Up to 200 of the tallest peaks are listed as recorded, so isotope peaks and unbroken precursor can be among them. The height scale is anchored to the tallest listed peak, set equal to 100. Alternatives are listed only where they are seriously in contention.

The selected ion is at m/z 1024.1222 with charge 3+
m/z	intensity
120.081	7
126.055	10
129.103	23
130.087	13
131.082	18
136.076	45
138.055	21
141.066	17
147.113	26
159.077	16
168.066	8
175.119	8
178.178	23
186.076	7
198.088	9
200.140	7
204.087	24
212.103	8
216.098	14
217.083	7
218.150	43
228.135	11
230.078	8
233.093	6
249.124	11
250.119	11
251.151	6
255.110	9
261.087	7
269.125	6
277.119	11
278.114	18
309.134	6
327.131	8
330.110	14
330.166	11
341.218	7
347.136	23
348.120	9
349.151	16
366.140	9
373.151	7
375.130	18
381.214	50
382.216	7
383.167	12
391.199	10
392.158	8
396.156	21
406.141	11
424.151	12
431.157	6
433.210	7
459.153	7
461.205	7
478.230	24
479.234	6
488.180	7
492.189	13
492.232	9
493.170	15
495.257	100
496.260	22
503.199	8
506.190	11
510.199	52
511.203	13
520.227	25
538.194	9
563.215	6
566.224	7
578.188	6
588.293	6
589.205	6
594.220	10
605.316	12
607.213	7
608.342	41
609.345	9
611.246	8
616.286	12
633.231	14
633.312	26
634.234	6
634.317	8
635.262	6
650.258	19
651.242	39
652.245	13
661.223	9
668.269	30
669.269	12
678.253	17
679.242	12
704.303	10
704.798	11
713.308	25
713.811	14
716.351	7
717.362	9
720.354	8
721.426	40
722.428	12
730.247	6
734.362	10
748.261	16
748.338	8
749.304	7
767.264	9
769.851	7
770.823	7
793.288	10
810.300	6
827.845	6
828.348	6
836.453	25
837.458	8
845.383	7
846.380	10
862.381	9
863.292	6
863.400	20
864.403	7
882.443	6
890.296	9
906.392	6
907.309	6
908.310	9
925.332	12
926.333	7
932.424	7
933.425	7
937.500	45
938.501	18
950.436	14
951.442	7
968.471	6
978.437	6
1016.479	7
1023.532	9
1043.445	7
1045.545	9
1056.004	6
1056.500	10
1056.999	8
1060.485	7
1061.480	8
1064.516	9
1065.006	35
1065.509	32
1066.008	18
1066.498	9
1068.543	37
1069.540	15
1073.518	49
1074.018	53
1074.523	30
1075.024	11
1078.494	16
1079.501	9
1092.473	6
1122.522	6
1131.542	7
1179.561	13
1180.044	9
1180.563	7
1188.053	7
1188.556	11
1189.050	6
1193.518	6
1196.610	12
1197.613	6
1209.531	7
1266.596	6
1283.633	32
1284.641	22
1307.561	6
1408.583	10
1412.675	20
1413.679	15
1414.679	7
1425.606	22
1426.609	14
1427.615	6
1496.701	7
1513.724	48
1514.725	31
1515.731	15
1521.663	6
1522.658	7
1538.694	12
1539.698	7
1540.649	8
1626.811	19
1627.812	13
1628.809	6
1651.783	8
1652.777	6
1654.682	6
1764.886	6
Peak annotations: 147.113 = y1 +K, 218.150 = y2 +A, 381.214 = y3 +Y, 495.257 = y4 +N, 608.342 = y5 +I, 721.426 = y6 +L, 836.453 = y7 +D, 937.500 = y8 +T, 1068.543 = y9 +M, 1196.610 = y10 +Q, 1283.633 = y11 +S, 1412.675 = y12 +E, 1513.724 = y13 +T, 1626.811 = y14 +L, 882.443 = y15²⁺ +H, 1073.518 = y19²⁺, 1188.053 = y21²⁺ +ND, 933.425 = y24³⁺ +D[Dehydrated]YY, 159.077 = b2 +GT, 810.300 = b7, 925.332 = b8 +D, 129.103 = y1-H2O, 130.087 = y1-NH3, 200.140 = y2-H2O, 478.230 = y4-NH3, 1266.596 = y11-NH3, 633.312 = y11-H2O²⁺, 1496.701 = y13-NH3, 1016.479 = y18-NH3²⁺, 1064.516 = y19-H2O²⁺, 1065.006 = y19-NH3²⁺, 1122.522 = y20-NH3²⁺, 141.066 = b2-H2O, 255.110 = b3-H2O, 678.253 = b6-H2O, 679.242 = b6-NH3, 908.310 = b8-NH3, 131.082 = a2, 198.088 = int TN-H2O, 212.103 = int PN, 216.098 = int TN, 217.083 = int ES, 228.135 = int IN, 230.078 = int ND, 233.093 = int D[Dehydrated]Y-CO, 250.119 = int YN-CO, 251.151 = int HL, 261.087 = int D[Dehydrated]Y, 269.125 = int PNG, 278.114 = int YN, 327.131 = int NDP, 330.166 = int TDL, 341.218 = int LIN, 349.151 = int NYA, 375.130 = int ND[Dehydrated]Y, 383.167 = int PNGN, 391.199 = int INY, 424.151 = int D[Dehydrated]YY, 461.205 = int MTDL, 520.227 = int PNGNH, 538.194 = int ND[Dehydrated]YY, 136.076 = imm(Y), 382.216 = y3 M+1, 479.234 = y4-NH3 M+1, 496.260 = y4 M+1, 609.345 = y5 M+1, 722.428 = y6 M+1, 837.458 = y7 M+1, 926.333 = b8 M+1, 938.501 = y8 M+1, 1065.509 = y19-NH3²⁺ M+1, 1066.008 = y19-NH3²⁺ M+2, 1069.540 = y9 M+1, 1074.018 = y19²⁺ M+1, 1074.523 = y19²⁺ M+2, 1075.024 = y19²⁺ M+3, 1188.556 = y21²⁺ M+1, 1189.050 = y21²⁺ M+2, 1197.613 = y10 M+1, 1284.641 = y11 M+1, 1413.679 = y12 M+1, 1414.679 = y12 M+2, 1514.725 = y13 M+1, 1515.731 = y13 M+2, 1627.812 = y14 M+1, 1628.809 = y14 M+2
Sequence: GTND[Dehydrated]YYNDPNGNHLTESQMTDLINYAK
ID confidence: more likely than not, 80%
Alternatives: another sequence or form - less likely, 20%
Measured neutral mass: 3069.345 Da

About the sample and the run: Proteins were proteolysed with trypsin. Measured on Orbitrap Fusion Lumos (HCD).